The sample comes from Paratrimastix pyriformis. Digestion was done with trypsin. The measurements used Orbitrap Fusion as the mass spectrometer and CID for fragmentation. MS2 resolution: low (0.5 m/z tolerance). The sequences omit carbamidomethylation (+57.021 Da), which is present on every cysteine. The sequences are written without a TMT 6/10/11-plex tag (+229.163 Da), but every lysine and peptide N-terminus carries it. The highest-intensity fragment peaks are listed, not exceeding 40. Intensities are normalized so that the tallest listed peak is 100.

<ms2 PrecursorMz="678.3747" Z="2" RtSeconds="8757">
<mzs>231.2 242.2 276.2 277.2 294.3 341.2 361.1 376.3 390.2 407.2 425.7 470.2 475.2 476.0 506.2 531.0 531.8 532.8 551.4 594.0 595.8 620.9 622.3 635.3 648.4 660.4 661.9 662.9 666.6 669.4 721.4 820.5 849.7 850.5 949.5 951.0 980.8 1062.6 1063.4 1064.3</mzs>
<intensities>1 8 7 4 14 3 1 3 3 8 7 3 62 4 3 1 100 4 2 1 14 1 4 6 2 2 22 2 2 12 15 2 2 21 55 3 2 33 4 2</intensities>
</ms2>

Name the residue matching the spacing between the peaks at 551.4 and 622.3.
Observed difference: 70.9. Matching residue: alanine (A). Residue mass: 71.0.

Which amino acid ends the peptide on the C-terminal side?
Residue: phenylalanine (F).

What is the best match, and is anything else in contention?
TGYAVEVLQF
Chance of being right: 0.99

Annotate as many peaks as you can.
y2-H2O 276.2; y2 294.3; y3-NH3 390.2; y3 407.2; y4 506.2; b3 551.4; b4 622.3; y5 635.3; prec-H2O^2+ 669.4; b5 721.4; b6 850.5; b7 949.5; b8 1062.6

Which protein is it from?
Nucleolar protein 11 C-terminal domain-containing protein (PAPYR_7972, A0ABQ8UBL1), residues 358 to 367.

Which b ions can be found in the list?
b3, b4, b5, b6, b7 and b8.